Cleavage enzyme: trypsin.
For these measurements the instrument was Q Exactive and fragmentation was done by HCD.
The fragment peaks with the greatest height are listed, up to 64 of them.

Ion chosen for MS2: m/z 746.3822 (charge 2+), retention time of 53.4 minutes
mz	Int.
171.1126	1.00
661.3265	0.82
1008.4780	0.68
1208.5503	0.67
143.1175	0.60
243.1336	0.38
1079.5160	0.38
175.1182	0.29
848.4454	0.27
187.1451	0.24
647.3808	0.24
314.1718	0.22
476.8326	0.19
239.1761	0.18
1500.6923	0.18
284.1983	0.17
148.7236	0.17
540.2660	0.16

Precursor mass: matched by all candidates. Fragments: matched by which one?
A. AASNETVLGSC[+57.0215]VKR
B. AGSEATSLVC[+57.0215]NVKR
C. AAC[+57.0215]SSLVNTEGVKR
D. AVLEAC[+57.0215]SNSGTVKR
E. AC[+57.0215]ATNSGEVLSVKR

The answer is D, AVLEAC[+57.0215]SNSGTVKR. Match counts for b and y ions: 1 for A, 1 for B, 1 for C, 10 for D and 1 for E.

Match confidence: confident, 99%
Interpreted peaks: {"y1 +R": 175.1182, "y6": 647.3808, "y8 +SN": 848.4454, "y9 +C[+57.0215]": 1008.4780, "y10 +A": 1079.5160, "y10(2+)": 540.2660, "y11 +E": 1208.5503, "y12(2+) +L": 661.3265, "b2 +AV": 171.1126, "b3 +L": 284.1983, "a2": 143.1175, "internal LE": 243.1336, "internal LEA": 314.1718}